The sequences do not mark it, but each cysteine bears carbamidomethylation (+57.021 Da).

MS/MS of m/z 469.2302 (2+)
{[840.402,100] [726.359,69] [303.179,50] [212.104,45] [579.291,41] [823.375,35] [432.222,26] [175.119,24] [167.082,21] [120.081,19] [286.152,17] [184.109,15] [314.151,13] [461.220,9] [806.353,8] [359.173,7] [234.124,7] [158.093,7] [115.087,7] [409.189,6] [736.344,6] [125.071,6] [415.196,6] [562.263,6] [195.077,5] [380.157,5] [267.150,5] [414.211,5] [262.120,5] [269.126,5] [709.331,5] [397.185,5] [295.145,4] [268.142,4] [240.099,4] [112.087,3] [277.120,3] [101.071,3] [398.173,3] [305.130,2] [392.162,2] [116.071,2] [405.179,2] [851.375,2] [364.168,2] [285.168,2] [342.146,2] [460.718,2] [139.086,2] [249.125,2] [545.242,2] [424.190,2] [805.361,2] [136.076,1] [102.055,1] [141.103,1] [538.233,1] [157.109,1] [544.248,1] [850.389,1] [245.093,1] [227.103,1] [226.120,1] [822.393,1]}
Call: PNFFEQR
Match probability: 0.99
Runners-up: -
Calculated mass: 936.4454 Da
Error: +0.5 ppm
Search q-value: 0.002
Protein match: AF4/FMR2 family member 4 (AFF4, Q9UHB7)
Location: 92-98
Observed mass: 936.446 Da
Peptide ends: one end was not made by the enzyme
Residues whose order the peaks leave open: none
Peak labels: 101.071 -> Q immonium, 102.055 -> E immonium, 112.087 -> R-NH3 immonium, 120.081 -> F immonium, 157.109 -> y1-H2O, 158.093 -> y1-NH3, 175.119 -> y1, 184.109 -> a2, 195.077 -> b2-NH3, 212.104 -> b2, 234.124 -> internal-NF-CO, 249.125 -> internal-FE-CO, 262.120 -> internal-NF, 267.150 -> internal-FF-CO, 277.120 -> internal-FE, 285.168 -> y2-H2O, 286.152 -> y2-NH3, 295.145 -> internal-FF, 303.179 -> y2, 342.146 -> b3-NH3, 359.173 -> b3, 405.179 -> internal-FEQ, 409.189 -> internal-NFF, 414.211 -> y3-H2O, 415.196 -> y3-NH3, 424.190 -> internal-FFE, 432.222 -> y3, 460.718 -> precursor-NH3(2+), 538.233 -> internal-NFFE, 562.263 -> y4-NH3, 579.291 -> y4, 709.331 -> y5-NH3, 726.359 -> y5, 822.393 -> y6-H2O, 823.375 -> y6-NH3, 840.402 -> y6

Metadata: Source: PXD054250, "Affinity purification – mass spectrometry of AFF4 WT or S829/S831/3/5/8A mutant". The material is from Homo sapiens. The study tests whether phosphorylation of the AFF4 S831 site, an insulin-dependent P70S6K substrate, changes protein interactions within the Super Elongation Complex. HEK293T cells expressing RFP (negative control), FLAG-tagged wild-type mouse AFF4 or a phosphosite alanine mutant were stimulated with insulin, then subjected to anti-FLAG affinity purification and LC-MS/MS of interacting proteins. Experimental condition: strain: HEK293T; material: cells; treatment: insulin; dose: 100 nM; time: 30 min; extract: anti-FLAG immunoprecipitation. Proteolysis was carried out with trypsin. MS/MS acquired on Orbitrap Fusion Lumos. Processing: isotope clusters collapsed and converted to charge 1; other peaks left as measured.